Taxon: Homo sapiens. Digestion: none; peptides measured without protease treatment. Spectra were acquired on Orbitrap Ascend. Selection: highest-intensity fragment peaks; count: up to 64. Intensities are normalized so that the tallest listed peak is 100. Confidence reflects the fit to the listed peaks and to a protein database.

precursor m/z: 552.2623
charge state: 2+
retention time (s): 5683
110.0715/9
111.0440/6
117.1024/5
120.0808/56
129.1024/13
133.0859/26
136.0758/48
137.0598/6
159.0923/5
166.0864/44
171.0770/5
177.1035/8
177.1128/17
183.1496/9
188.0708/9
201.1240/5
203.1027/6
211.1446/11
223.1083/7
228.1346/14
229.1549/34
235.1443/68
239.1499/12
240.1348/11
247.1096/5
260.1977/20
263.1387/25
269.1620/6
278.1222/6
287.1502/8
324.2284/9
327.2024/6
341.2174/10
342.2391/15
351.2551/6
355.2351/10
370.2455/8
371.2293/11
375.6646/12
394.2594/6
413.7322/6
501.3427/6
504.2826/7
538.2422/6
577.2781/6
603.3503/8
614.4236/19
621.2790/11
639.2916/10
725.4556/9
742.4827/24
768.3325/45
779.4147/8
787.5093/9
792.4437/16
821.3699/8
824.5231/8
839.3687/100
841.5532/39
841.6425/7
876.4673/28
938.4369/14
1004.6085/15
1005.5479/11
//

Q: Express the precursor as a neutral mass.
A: 1102.510 Da, i.e. (m/z − 1.00728) × 2.

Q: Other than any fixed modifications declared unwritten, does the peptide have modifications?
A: No, none to report.

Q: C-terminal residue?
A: F = phenylalanine.

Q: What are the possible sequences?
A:
  HWDVTEAVF [99%]

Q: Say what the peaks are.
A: 839.37: b7; 120.08: imm(F); 768.33: b6; 166.09: y1; 938.44: b8; 375.66: b6-H2O²⁺; 621.28: b5-H2O; 639.29: b5; 110.07: imm(H); 538.24: b4; 159.09: imm(W)
Probable second peptide in the scan: VYVQILQKL (2+), giving 260.20: y2; 263.14: b2; 501.34: y4; 603.35: b5; 614.42: y5; 742.48: y6; 841.55: y7; 1004.61: y8